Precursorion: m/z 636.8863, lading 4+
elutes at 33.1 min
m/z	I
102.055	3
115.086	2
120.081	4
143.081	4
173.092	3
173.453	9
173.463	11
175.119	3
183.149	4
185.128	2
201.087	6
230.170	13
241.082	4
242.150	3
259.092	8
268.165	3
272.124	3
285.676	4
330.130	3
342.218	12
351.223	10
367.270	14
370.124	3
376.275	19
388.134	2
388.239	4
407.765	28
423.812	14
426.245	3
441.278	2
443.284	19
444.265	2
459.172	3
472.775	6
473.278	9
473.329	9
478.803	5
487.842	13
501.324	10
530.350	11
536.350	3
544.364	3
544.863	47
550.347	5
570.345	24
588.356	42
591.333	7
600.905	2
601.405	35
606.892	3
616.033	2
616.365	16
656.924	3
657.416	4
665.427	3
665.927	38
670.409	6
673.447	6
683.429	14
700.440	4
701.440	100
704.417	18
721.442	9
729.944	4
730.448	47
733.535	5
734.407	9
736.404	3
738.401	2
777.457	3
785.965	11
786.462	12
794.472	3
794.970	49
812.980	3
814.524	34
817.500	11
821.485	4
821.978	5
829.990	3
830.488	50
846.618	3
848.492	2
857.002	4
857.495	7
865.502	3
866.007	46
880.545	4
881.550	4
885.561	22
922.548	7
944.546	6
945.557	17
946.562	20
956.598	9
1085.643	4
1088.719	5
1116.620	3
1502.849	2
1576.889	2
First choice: [TMT6plex]-SAISLLAAEEEINQLK[TMT6plex]K[TMT6plex] - confident
Chemical formula: C105[13C]12H201N24[15N]3O34 | Matched intensity: 71% | Cleavages seen: 15 of 16 | Protein: Mitochondria-eating protein (SPATA18, Q8TC71) | Species: Homo sapiens | Order not fixed by the main ion series: S1-A2
Fragment matches: b5 at 701.440, y10^2 at 830.488, y9^2 at 794.970, y8^2 at 730.448, y5^2 at 544.863, y11^2 at 866.007, b4 at 588.356, y7^2 at 665.927, y6^2 at 601.405, b6 at 814.524, b4-18 at 570.345, b7 at 885.561, y1 at 376.275, y2^2 at 367.270, y3^2 at 423.812, b5-18 at 683.429, tag ion at 230.170, y4^2 at 487.842, y9-17^2 at 786.462, y9-18^2 at 785.965, b3 at 501.324, b8 at 956.598, a3 at 473.329, y8-18^2 at 721.442, internal EE at 259.092, y11-17^2 at 857.495, y12^2 at 922.548, internal AE at 201.087, a5 at 673.447, y10-17^2 at 821.978, y2 at 733.535, y5 at 1088.719, b9 at 1085.643, y10-18^2 at 821.485, y11-18^2 at 857.002, internal EE-18 at 241.082, b2 at 388.239, y7-17^2 at 657.416, internal AA at 143.081, immonium E at 102.055, y5-17^2 at 536.350, y3 at 846.618, internal EEE-18 at 370.124, internal AE-28 at 173.092, internal QL at 242.150, internal AEE at 330.130, internal AEEE at 459.172, y7-18^2 at 656.924, internal AAE at 272.124, internal EEE at 388.134, internal AI at 185.128, internal AA-28 at 115.086

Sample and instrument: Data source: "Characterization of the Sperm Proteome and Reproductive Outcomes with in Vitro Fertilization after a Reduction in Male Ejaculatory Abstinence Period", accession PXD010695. Taxon: Homo sapiens. The sample: material: sperm from semen; clinical group: normal. Protein cleavage by trypsin. Instrument: Orbitrap Fusion (fragmentation by HCD).